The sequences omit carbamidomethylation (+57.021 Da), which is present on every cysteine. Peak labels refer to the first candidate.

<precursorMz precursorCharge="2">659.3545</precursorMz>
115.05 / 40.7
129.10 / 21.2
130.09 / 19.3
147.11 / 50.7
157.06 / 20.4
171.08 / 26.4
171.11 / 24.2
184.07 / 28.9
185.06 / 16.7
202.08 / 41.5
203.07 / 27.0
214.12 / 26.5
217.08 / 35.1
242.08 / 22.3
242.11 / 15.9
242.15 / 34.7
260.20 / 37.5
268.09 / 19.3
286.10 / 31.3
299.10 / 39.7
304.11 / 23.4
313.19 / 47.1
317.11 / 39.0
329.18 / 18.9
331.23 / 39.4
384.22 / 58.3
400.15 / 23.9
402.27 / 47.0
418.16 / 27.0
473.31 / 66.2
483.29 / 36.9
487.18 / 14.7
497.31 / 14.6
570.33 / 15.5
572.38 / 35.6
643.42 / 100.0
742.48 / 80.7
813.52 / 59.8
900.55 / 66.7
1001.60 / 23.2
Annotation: 147.11 (y1), 260.20 (y2), 331.23 (y3), 402.27 (y4), 473.31 (y5), 572.38 (y6), 643.42 (y7), 742.48 (y8), 813.52 (y9), 900.55 (y10), 1001.60 (y11), 115.05 (b2), 202.08 (b3), 317.11 (b4), 418.16 (b5), 129.10 (y1-H2O), 130.09 (y1-NH3), 184.07 (b3-H2O), 299.10 (b4-H2O), 400.15 (b5-H2O), 487.18 (b6-H2O), 171.11 (internal-AV), 185.06 (internal-SD-H2O), 203.07 (internal-SD), 214.12 (internal-AAA), 217.08 (internal-DT), 242.15 (internal-AVA), 286.10 (internal-SDT-H2O), 304.11 (internal-SDT), 313.19 (internal-AVAA), 329.18 (internal-SAVA)
Potential peptides: {"GGSDTSAVAVAAAIK": "99%"}
Elemental formula: C55H96N16O21
Theoretical neutral mass: 1316.6936 Da
Error: +0.6 ppm
Share of listed intensity explained: 84%
Source protein: Aspartokinase (L490_1512, A0ABR4R9W2)
Protein positions: 160-174
Taxon: Bordetella bronchiseptica
Order taken from the database: none

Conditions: The sample was taken from Bordetella bronchiseptica. Sample details: material: cells; medium: Stainer-Scholte medium. The proteins had been digested by trypsin. Mass spectrometer used: Q Exactive.